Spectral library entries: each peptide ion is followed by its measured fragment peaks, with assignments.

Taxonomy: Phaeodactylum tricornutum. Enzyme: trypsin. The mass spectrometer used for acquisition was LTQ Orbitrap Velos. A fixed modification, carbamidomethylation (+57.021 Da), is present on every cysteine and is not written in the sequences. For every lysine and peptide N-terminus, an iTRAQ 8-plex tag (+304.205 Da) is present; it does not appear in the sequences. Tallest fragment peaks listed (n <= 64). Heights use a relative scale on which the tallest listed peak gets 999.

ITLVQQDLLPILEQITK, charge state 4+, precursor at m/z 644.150
101.071  160 [Q immonium]
102.055  58 [E immonium]
183.149  175 [internal-LP-CO]
211.144  190 [internal-LP]
219.194  104
221.194  54
223.201  55
228.135  67 [internal-VQ]
240.098  92 [internal-EQ-H2O]
242.150  73 [internal-QI]
243.134  75 [internal-LE]
244.093  97 [internal-QD]
257.124  55 [internal-QQ]
258.109  51 [internal-EQ]
276.685  87 [y2²⁺]
305.209  79 [cleaved tag]
307.710  103
316.717  59
324.228  158 [internal-LLP]
355.125  61
357.176  93 [internal-QDL]
366.250  142
371.194  74 [internal-LEQ]
372.151  95 [internal-QQD]
388.250  60 [y4-H2O²⁺]
416.260  52
418.293  220 [b1]
443.749  70
451.315  448 [y1]
453.272  182 [internal-PILE]
468.209  48
476.301  53
479.285  89
493.283  144
501.329  70 [b2-H2O]
519.343  195 [b2]
551.823  200
552.365  999 [y2]
581.333  135
588.310  257
608.364  151
614.423  61 [b3-H2O]
623.388  312 [y8²⁺]
632.425  570 [b3]
664.905  69
665.450  317 [y3]
679.930  65 [y9²⁺]
687.376  153
694.412  104 [internal-PILEQI]
731.494  492 [b4]
776.479  74 [y4-NH3]
793.506  163 [y4]
815.435  184
859.554  178 [b5]
886.491  92
904.502  90
922.546  167 [y5]
928.522  118
1003.568  132
1035.632  95 [y6]
1102.639  205 [b7]
1215.721  121 [b8]
1245.765  190 [y8]
1328.808  214 [b9]
How sure: 0.99

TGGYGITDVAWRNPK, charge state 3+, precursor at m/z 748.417
136.076  51 [Y immonium]
141.094  124
143.101  98
145.109  151
147.109  130
149.116  58
157.097  69
159.104  70
161.110  112
175.119  43
201.184  343
203.184  220
205.190  73
219.194  420
221.194  218
223.201  102
305.210  185 [cleaved tag]
362.233  46
388.249  120
406.257  146 [b1]
451.314  191 [y1]
463.279  49 [b2]
520.296  47 [b3]
548.368  200 [y2]
587.852  458 [y7²⁺]
634.392  66
645.358  45 [y8²⁺]
662.408  71 [y3]
683.360  58 [b4]
696.383  44
712.447  224
715.864  58
716.355  92
718.447  99
733.739  67
740.384  133 [b5]
742.413  264 [parent-H2O³⁺]
780.943  100 [y11²⁺]
791.420  59 [b12²⁺]
848.441  102 [b13²⁺]
853.465  61 [b6]
862.981  46
870.504  51
890.984  51 [y13²⁺]
919.497  258 [y14²⁺]
961.012  148
969.533  62
970.019  999
991.016  50
1012.027  118
1013.030  254
1040.060  86
1041.066  120
1048.076  47
1048.546  46
1049.065  252
1069.543  310 [b8]
1075.636  70 [y6]
1168.620  44 [b9]
1174.689  50 [y7]
1190.671  56
1239.644  50 [b10]
1390.769  58 [y9]
1634.829  55
How sure: 0.99

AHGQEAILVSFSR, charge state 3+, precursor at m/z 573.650
136.076  55
161.111  37
175.119  52 [y1]
183.149  65
211.144  56
219.194  71
257.156  98 [b2²⁺]
283.120  81
285.668  70 [b3²⁺]
294.181  43
335.701  83
349.697  223 [b4²⁺]
376.247  87 [b1]
400.222  51
409.223  43 [y3]
414.217  385 [b5²⁺]
418.294  39
428.659  45
434.781  44
449.233  78
449.736  999 [b6²⁺]
451.318  203
467.318  41
492.280  137
496.251  264 [y4]
506.279  593 [b7²⁺]
513.307  61 [b2]
532.794  199
548.367  45
551.628  38
555.813  61
562.623  140
562.822  323 [b8²⁺]
563.282  49
564.364  47
567.291  41
567.649  183 [parent-H2O³⁺]
567.981  221 [parent-NH3³⁺]
569.076  43
589.334  38
595.318  390 [y5]
612.355  80 [b9²⁺]
633.011  46
640.356  39
647.346  59
648.351  84
649.343  48
655.868  45 [b10²⁺]
656.687  86
670.704  71
672.363  52 [y12²⁺]
694.388  165
701.846  130
707.885  41
708.403  574 [y6]
749.481  37
762.435  38
816.399  40
821.487  222 [y7]
862.568  42
892.526  221 [y8]
898.463  73 [b6]
1021.563  180 [y9]
1206.640  68 [y11]
How sure: 0.99

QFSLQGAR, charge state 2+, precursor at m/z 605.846
101.071  145 [Q immonium]
110.071  232
112.087  135 [R-NH3 immonium]
136.076  61
139.087  70
141.094  107
143.100  132
143.117  77
145.108  133
147.109  111
157.097  245
158.082  326
158.091  307 [y1-NH3]
159.104  257
160.088  158
161.111  351
162.095  223
163.098  320
163.109  135
165.118  73
175.119  717 [y1]
201.184  409
203.183  217
205.190  94
219.194  208
221.194  109
229.129  102 [y2-NH3]
242.151  64
276.133  60
286.152  98 [y3-NH3]
303.177  160 [y3]
305.210  140 [cleaved tag]
362.154  63
362.230  76
388.248  60
397.182  61
405.275  75 [a1]
414.209  184 [y4-NH3]
431.235  196 [y4]
433.269  373 [b1]
451.314  63
461.299  109
484.354  252
544.318  121 [y5]
552.341  69 [a2]
574.382  100
580.337  107 [b2]
631.353  313 [y6]
649.360  85 [b3-H2O]
667.369  188 [b3]
778.421  411 [y7]
780.450  62 [b4]
788.406  180
888.465  133
889.457  226
905.490  138
906.480  999
992.499  120
1047.553  64
1048.558  69
1064.575  172
1066.583  247
1068.586  176
1070.596  105
How sure: 0.99

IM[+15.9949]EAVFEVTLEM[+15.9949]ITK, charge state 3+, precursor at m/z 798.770
102.055  81 [E immonium]
136.075  60
143.101  51
145.108  47
183.112  45 [internal-VT-H2O]
187.144  101 [internal-TL-CO]
201.124  47 [internal-VT]
201.184  105
215.139  140 [internal-TL]
219.195  162
221.194  44
233.132  74
243.134  78 [internal-LE]
259.075  58 [internal-M[+15.9949]E-H2O]
277.085  100 [internal-M[+15.9949]E]
277.118  247 [internal-FE]
294.145  84
305.209  72 [cleaved tag]
312.156  100
344.185  47
347.690  74
376.186  50 [internal-VFE]
383.208  235
390.168  130 [internal-LEM[+15.9949]]
404.283  42
406.745  50 [y4²⁺]
418.293  166 [b1]
432.741  182
451.316  399 [y1]
459.224  88
491.216  87 [internal-TLEM[+15.9949]]
506.277  192
551.360  51
552.363  999 [y2]
565.332  61 [b2]
570.799  139
620.323  47
661.850  287
665.447  341 [y3]
670.857  267
694.372  109 [b3]
718.395  79
748.485  164 [y4-CH4SO]
765.408  317 [b4]
800.479  77 [b5-CH4SO]
812.483  292 [y4]
864.478  862 [b5]
877.526  148 [y5-CH4SO]
923.516  63 [y5-H2O]
941.524  285 [y5]
947.552  43 [b6-CH4SO]
990.611  66 [y6-CH4SO]
1011.548  347 [b6]
1045.560  46
1054.610  73 [y6]
1076.588  76 [b7-CH4SO]
1091.670  88
1140.588  528 [b7]
1155.664  95 [y7]
1175.681  72
1239.653  249 [b8]
1322.690  207 [b9-H2O]
1340.701  140 [b9]
1435.774  57 [b10-H2O]
How sure: 0.99

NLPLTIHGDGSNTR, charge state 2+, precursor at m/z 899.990
110.071  77 [H immonium]
141.094  38
143.101  35
145.107  43
147.110  42
157.097  33
158.083  32
159.104  36
160.088  34
161.111  52
162.094  29
163.098  34
175.119  96 [y1]
201.184  96
203.183  57
205.190  24
211.145  33 [internal-LP]
219.194  50
221.194  44
276.168  22 [y2]
294.181  64 [internal-PLT-H2O]
305.209  43
310.115  39 [internal-HGD]
312.191  66 [internal-PLT]
314.153  21
322.238  27
352.198  22 [internal-TIH]
373.184  33 [y3-NH3]
374.234  20
391.257  94 [a1]
407.265  34
418.249  66
419.252  999 [b1]
422.188  27 [y8²⁺]
425.281  23
477.243  26 [y4]
504.341  220 [a2]
516.253  24 [y5-H2O]
532.336  237 [b2]
534.263  636 [y5]
562.337  48 [internal-PLTIH]
568.212  22
629.394  26 [b3]
649.292  33 [y6]
706.310  145 [y7]
734.385  27
742.474  37 [b4]
783.335  26
825.510  31 [b5-H2O]
826.343  75 [y8-NH3]
843.373  176 [y8]
891.486  28 [parent-NH3²⁺]
956.464  68 [y9]
1057.499  86 [y10]
1170.590  52 [y11]
1207.621  23
1249.620  55 [y12-H2O]
1250.612  89 [y12-NH3]
1267.638  492 [y12]
1380.721  90 [y13]
1390.723  38
1477.737  64
1494.763  195
1655.877  25
How sure: 0.99